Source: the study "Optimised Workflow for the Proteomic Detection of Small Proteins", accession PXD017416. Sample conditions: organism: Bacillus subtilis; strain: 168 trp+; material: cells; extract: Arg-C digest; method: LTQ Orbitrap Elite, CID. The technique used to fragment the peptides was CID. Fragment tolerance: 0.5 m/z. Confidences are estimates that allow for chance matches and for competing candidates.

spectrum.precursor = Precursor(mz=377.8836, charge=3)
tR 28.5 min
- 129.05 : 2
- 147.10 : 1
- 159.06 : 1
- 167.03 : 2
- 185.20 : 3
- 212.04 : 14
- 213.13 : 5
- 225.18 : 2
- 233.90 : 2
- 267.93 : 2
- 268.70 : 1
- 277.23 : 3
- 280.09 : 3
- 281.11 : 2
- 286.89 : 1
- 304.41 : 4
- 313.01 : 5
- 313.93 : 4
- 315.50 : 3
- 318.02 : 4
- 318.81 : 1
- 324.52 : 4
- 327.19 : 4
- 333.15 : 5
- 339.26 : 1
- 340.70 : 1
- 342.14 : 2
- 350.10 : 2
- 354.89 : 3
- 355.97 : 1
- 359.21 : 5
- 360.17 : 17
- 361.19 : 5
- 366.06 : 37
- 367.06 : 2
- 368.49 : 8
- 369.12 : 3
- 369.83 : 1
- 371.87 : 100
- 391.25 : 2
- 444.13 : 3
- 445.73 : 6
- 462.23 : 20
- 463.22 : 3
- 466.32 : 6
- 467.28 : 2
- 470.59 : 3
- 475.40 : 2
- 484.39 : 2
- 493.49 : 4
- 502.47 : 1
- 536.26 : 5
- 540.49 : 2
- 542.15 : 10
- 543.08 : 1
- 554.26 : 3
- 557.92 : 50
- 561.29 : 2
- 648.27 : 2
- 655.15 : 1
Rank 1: QLNKSVESVK
Match confidence: 0.99
Mods: none
Elemental formula: C48H86N14O17
Theoretical neutral mass: 1130.6295 Da
Precursor mass error: -0.5 ppm
Matched intensity: 37%
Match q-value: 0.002
Observed mass: 1130.629 Da
Cleavage: one end was not made by the enzyme
What each peak is:
  371.87 precursor-H2O 3+
  462.23 y4
  445.73 y8 2+
  466.32 b4-H2O
  333.15 y3
  463.22 y4 isotope
  561.29 y5
  467.28 b4-H2O isotope